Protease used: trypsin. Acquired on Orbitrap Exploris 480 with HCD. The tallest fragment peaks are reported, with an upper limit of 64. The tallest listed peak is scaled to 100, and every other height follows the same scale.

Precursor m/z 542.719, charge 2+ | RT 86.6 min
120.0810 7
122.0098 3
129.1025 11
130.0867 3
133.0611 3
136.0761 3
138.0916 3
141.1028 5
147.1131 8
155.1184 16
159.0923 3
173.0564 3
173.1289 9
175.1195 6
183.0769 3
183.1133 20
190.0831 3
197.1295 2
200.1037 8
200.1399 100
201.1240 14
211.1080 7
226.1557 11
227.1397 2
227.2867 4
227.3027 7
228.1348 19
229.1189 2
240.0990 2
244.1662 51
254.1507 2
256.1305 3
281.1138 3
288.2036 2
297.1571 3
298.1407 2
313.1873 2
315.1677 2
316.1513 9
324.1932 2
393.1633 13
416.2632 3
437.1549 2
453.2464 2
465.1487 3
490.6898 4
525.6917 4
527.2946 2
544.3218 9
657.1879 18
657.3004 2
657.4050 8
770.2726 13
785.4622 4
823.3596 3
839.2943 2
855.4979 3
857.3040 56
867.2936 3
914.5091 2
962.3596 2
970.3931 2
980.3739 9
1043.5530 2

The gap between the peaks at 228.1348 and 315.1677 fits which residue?
With a residue mass of 87.0320, serine (S) matches the gap of 87.0329.

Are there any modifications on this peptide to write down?
Yes, methylthio (MMTS) blocking on C6 and methylthio (MMTS) blocking on C7.

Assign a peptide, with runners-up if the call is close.
1) NLSLDC[Methylthio]C[Methylthio]PK	99%

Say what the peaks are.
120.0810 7 ?
122.0098 3 ?
129.1025 11 y1-H2O
130.0867 3 y1-NH3
133.0611 3 ?
136.0761 3 ?
138.0916 3 ?
141.1028 5 ?
147.1131 8 y1
155.1184 16 ?
159.0923 3 ?
173.0564 3 ?
173.1289 9 LS-CO internal
175.1195 6 ?
183.0769 3 ?
183.1133 20 LS-H2O internal
190.0831 3 ?
197.1295 2 ?
200.1037 8 ?
200.1399 100 a2
201.1240 14 LS internal
211.1080 7 b2-NH3
226.1557 11 y2-H2O
227.1397 2 y2-NH3
227.2867 4 ?
227.3027 7 ?
228.1348 19 b2
229.1189 2 LD internal
240.0990 2 ?
244.1662 51 y2
254.1507 2 ?
256.1305 3 ?
281.1138 3 ?
288.2036 2 ?
297.1571 3 b3-H2O
298.1407 2 b3-NH3
313.1873 2 ?
315.1677 2 b3
316.1513 9 SLD internal
324.1932 2 ?
393.1633 13 y3
416.2632 3 ?
437.1549 2 ?
453.2464 2 ?
465.1487 3 SLDC[Methylthio] internal
490.6898 4 ?
525.6917 4 ?
527.2946 2 ?
544.3218 9 ?
657.1879 18 y5
657.3004 2 ?
657.4050 8 ?
770.2726 13 y6
785.4622 4 ?
823.3596 3 ?
839.2943 2 y7-H2O
855.4979 3 ?
857.3040 56 y7
867.2936 3 ?
914.5091 2 ?
962.3596 2 ?
970.3931 2 y8
980.3739 9 ?
1043.5530 2 ?

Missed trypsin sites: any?
No missed sites.

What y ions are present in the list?
y1, y2, y3, y5, y6, y7 and y8.

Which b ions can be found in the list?
b2 and b3.